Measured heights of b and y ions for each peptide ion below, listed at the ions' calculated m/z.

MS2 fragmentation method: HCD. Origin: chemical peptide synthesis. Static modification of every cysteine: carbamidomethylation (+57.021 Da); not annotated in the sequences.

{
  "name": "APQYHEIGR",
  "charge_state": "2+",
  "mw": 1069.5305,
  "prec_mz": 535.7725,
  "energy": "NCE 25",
  "ions": [[169.10,10,"b2"],[175.12,3,"y1"],[232.14,7,"y2"],[297.16,7,"b3"],[306.17,5,"y5²⁺"],[345.22,9,"y3"],[387.70,3,"y6²⁺"],[451.73,23,"y7²⁺"],[460.22,10,"b4"],[474.27,14,"y4"],[500.25,100,"y8²⁺"],[597.28,6,"b5"],[611.33,34,"y5"],[726.32,7,"b6"],[774.39,37,"y6"],[839.40,4,"b7"],[902.45,23,"y7"],[999.50,1,"y8"]]
}

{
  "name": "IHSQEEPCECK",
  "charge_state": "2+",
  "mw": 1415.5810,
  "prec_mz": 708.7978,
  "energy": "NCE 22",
  "ions": [[147.11,3,"y1"],[251.15,88,"b2"],[307.14,13,"y2"],[338.18,11,"b3"],[436.19,3,"y3"],[466.24,6,"b4"],[595.28,12,"b5"],[652.26,59,"y10²⁺"],[693.27,39,"y5"],[724.33,32,"b6"],[822.31,12,"y6"],[951.35,10,"y7"],[981.41,3,"b8"],[1079.41,12,"y8"],[1110.45,10,"b9"],[1166.45,100,"y9"],[1270.48,3,"b10"]]
}

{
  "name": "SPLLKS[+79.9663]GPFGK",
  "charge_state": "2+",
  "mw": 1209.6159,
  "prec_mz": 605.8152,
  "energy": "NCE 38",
  "ions": [[147.11,87,"y1"],[185.09,93,"b2"],[204.13,84,"y2"],[298.18,100,"b3"],[351.20,22,"y3"],[411.26,21,"b4"],[448.26,33,"y4"],[505.28,68,"y5"]]
}

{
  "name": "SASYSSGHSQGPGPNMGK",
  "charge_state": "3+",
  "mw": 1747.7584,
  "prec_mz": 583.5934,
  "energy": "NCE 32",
  "ions": [[147.11,16,"y1"],[159.08,68,"b2"],[204.13,23,"y2"],[246.11,15,"b3"],[335.17,10,"y3"],[350.68,6,"y7²⁺"],[546.27,16,"y5"],[555.26,22,"y11²⁺"],[603.29,13,"y6"],[627.29,28,"y13²⁺"],[670.80,83,"y14²⁺"],[700.34,26,"y7"],[752.34,42,"y15²⁺"],[757.37,38,"y8"],[795.85,100,"y16²⁺"],[831.37,8,"y17²⁺"],[885.42,7,"y9"],[972.46,27,"y10"],[1109.52,4,"y11"],[1166.54,5,"y12"],[1340.60,5,"y14"]]
}

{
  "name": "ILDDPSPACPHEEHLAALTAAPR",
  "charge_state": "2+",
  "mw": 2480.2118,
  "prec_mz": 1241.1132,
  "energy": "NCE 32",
  "ions": [[175.12,3,"y1"],[227.18,4,"b2"],[272.17,13,"y2"],[343.21,7,"y3"],[414.25,6,"y4"],[457.23,6,"b4"],[515.29,11,"y5"],[628.38,8,"y6"],[641.31,5,"b6"],[699.41,10,"y7"],[708.37,5,"y13²⁺"],[738.37,1,"b7"],[756.90,15,"y14²⁺"],[770.45,15,"y8"],[809.40,4,"b8"],[836.91,7,"y15²⁺"],[872.43,2,"y16²⁺"],[883.54,9,"y9"],[920.96,52,"y17²⁺"],[964.48,6,"y18²⁺"],[969.43,9,"b9"],[1013.00,100,"y19²⁺"],[1020.59,16,"y10"],[1070.52,15,"y20²⁺"],[1128.03,4,"y21²⁺"],[1149.64,12,"y11"],[1184.57,4,"y22²⁺"],[1203.55,2,"b11"],[1278.68,9,"y12"],[1332.59,3,"b12"],[1461.63,2,"b13"],[1512.79,35,"y14"],[1598.69,2,"b14"],[1672.82,6,"y15"],[1711.77,2,"b15"],[1743.86,2,"y16"],[1782.81,2,"b16"],[1840.91,4,"y17"],[1853.85,1,"b17"]]
}

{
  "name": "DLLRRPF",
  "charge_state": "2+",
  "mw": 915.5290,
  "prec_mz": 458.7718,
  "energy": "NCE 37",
  "ions": [[166.09,12,"y1"],[229.12,25,"b2"],[263.14,31,"y2"],[288.17,2,"y4²⁺"],[342.20,1,"b3"],[344.72,7,"y5²⁺"],[376.23,3,"b6²⁺"],[401.26,100,"y6²⁺"],[419.24,14,"y3"],[498.30,4,"b4"],[575.34,2,"y4"],[654.40,3,"b5"],[688.43,1,"y5"]]
}

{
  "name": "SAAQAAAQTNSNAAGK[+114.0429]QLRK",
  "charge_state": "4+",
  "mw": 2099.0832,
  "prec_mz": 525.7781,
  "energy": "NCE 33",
  "ions": [[147.11,54,"y1"],[159.08,68,"b2"],[230.11,18,"b3"],[303.21,21,"y2"],[358.17,16,"b4"],[422.26,14,"y6²⁺"],[429.21,31,"b5"],[457.78,24,"y7²⁺"],[493.30,26,"y8²⁺"],[500.25,36,"b6"],[510.61,9,"y13³⁺"],[544.36,16,"y4"],[550.32,37,"y9²⁺"],[571.28,17,"b7"],[593.84,100,"y10²⁺"],[650.86,69,"y11²⁺"],[699.34,12,"b8"],[701.38,93,"y12²⁺"],[765.41,23,"y13²⁺"],[800.93,21,"y14²⁺"],[843.52,38,"y6"],[871.97,16,"y16²⁺"],[914.55,30,"y7"],[985.59,22,"y8"]]
}

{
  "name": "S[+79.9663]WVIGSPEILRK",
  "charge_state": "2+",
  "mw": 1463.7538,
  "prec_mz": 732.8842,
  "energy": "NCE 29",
  "ions": [[147.11,2,"y1"],[303.21,3,"y2"],[354.08,18,"b2"],[378.24,1,"y6²⁺"],[416.30,4,"y3"],[450.27,3,"y8²⁺"],[453.15,55,"b3"],[506.81,15,"y9²⁺"],[529.38,3,"y4"],[556.35,17,"y10²⁺"],[566.24,4,"b4"],[649.39,9,"y11²⁺"],[658.42,1,"y5"],[755.48,35,"y6"],[842.51,19,"y7"],[899.53,100,"y8"],[1012.61,87,"y9"],[1111.68,13,"y10"]]
}

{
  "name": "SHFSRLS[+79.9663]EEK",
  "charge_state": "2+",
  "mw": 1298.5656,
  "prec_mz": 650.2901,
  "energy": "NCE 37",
  "ions": [[147.11,24,"y1"],[225.10,100,"b2"],[276.16,13,"y2"],[372.17,20,"b3"],[615.30,8,"b5"],[728.38,5,"b6"]]
}

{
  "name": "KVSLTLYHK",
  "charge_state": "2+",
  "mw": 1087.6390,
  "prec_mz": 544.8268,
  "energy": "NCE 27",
  "ions": [[147.11,16,"y1"],[228.17,14,"b2"],[284.17,19,"y2"],[315.20,2,"b3"],[428.29,2,"b4"],[431.25,1,"y7²⁺"],[447.24,9,"y3"],[471.77,10,"b8²⁺"],[480.78,16,"y8²⁺"],[560.32,6,"y4"],[642.42,5,"b6"],[661.37,13,"y5"],[774.45,9,"y6"],[805.48,11,"b7"],[861.48,100,"y7"],[942.54,21,"b8"],[960.55,51,"y8"]]
}

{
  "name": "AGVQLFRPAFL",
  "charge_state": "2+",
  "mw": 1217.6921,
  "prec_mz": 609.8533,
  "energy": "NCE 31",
  "ions": [[129.07,3,"b2"],[132.10,9,"y1"],[228.13,40,"b3"],[279.17,20,"y2"],[350.21,1,"y3"],[356.19,19,"b4"],[386.73,2,"b7²⁺"],[435.25,1,"b8²⁺"],[447.26,22,"y4"],[469.28,9,"b5"],[470.77,4,"b9²⁺"],[496.29,2,"y8²⁺"],[544.31,1,"b10²⁺"],[545.82,1,"y9²⁺"],[603.36,33,"y5"],[616.35,2,"b6"],[750.43,100,"y6"],[772.45,25,"b7"],[863.51,89,"y7"],[869.50,1,"b8"],[940.54,16,"b9"],[991.57,58,"y8"],[1087.60,6,"b10"],[1090.64,2,"y9"],[1147.66,3,"y10"]]
}